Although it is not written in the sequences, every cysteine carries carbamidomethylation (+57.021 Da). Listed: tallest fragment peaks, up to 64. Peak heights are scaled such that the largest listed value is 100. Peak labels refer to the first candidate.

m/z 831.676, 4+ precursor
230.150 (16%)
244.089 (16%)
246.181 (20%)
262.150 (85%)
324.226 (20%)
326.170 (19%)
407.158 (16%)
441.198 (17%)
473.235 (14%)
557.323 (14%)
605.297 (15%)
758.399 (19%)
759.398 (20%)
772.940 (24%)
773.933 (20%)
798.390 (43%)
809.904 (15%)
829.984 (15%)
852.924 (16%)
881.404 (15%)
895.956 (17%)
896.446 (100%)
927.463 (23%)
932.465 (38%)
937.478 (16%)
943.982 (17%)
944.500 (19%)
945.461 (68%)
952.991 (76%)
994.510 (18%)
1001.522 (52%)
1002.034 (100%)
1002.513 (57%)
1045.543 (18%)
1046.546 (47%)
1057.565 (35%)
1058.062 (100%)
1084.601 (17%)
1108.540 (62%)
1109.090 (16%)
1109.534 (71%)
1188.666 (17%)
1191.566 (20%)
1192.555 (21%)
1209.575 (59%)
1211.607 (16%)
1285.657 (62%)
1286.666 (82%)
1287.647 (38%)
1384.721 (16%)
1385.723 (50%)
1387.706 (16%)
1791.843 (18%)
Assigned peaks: 230.15 is b2; 246.18 is y2; 324.23 is int. PLL; 326.17 is int. PEV; 407.16 is int. SSTM; 441.20 is int. PEVD; 473.24 is b8²⁺; 557.32 is y5; 605.30 is b10²⁺; 758.40 is b13-NH3²⁺; 798.39 is b7; 852.92 is y15²⁺; 895.96 is b16-NH3²⁺; 896.45 is y16²⁺; 927.46 is b8-H2O; 943.98 is y17-H2O²⁺; 945.46 is b8; 952.99 is y17²⁺; 1058.06 is y19²⁺; 1084.60 is y9; 1108.54 is b9; 1191.57 is b10-H2O; 1192.56 is b10-NH3; 1209.58 is b10; 1286.67 is y11; 1385.72 is y12
Putative peptide: KTPEVDQFYTPLLSSTMVSDELERPN[+0.9840]VVK, probability 40%

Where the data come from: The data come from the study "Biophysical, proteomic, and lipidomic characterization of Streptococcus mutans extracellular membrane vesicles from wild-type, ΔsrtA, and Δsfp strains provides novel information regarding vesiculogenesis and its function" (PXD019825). Taxon: Streptococcus mutans serotype C. Sample conditions: material: cytoplasmic membrane; medium: Terleckyj defined medium; genotype: srtA deletion. enzyme=trypsin. The experiment used Q Exactive HF as its mass spectrometer.